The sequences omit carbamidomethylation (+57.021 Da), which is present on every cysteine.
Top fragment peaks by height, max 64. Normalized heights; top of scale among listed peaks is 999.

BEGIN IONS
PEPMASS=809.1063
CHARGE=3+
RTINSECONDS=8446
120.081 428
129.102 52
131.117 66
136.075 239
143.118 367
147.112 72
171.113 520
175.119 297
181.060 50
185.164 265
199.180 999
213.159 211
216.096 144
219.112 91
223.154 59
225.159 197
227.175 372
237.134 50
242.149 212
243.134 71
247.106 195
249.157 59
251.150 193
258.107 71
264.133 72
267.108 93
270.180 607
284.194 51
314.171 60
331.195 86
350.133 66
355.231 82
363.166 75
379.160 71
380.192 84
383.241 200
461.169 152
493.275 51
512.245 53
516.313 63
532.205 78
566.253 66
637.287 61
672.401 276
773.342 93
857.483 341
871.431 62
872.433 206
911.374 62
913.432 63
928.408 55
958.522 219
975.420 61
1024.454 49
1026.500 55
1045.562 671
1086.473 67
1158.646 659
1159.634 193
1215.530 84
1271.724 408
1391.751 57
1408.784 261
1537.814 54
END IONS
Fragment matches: [(175.119, "y1 +R"), (516.313, "y4 +VLE"), (672.401, "y6 +GV"), (857.483, "y8 +GQ"), (958.522, "y9 +T"), (1045.562, "y10 +S"), (1158.646, "y11 +L"), (1271.724, "y12 +L"), (1408.784, "y13 +H"), (1537.814, "y14 +E"), (227.175, "b2 +LL"), (355.231, "b3 +Q"), (1391.751, "y13-NH3"), (199.180, "a2"), (185.164, "internal VL-CO"), (213.159, "internal VL"), (223.154, "internal HL-CO"), (242.149, "internal LQ"), (243.134, "internal LE"), (251.150, "internal HL"), (258.107, "internal ADA"), (267.108, "internal EH"), (314.171, "internal ALE"), (350.133, "internal YAD"), (363.166, "internal QYA"), (380.192, "internal LEH"), (493.275, "internal LEHL"), (136.075, "immonium Y")]
Top hit: LLQYADALEHLLSTGQGVVLER [99%]
Modifications: none
Calculated mass: 2424.3013 Da
Explained intensity: 57%
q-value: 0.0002
Protein match: NADH dehydrogenase [ubiquinone] 1 alpha subcomplex subunit 10, mitochondrial (NDUFA10, A0ABI7X5N5)
Taxon: Felis catus
Measured neutral mass: 2424.297 Da

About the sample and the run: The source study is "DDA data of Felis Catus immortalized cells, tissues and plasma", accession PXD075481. The sample is from Felis catus. Experimental condition: material: brain tissue; health: healthy. Protease for the digest: trypsin. The spectra come from Q Exactive HF, and fragmentation was by HCD.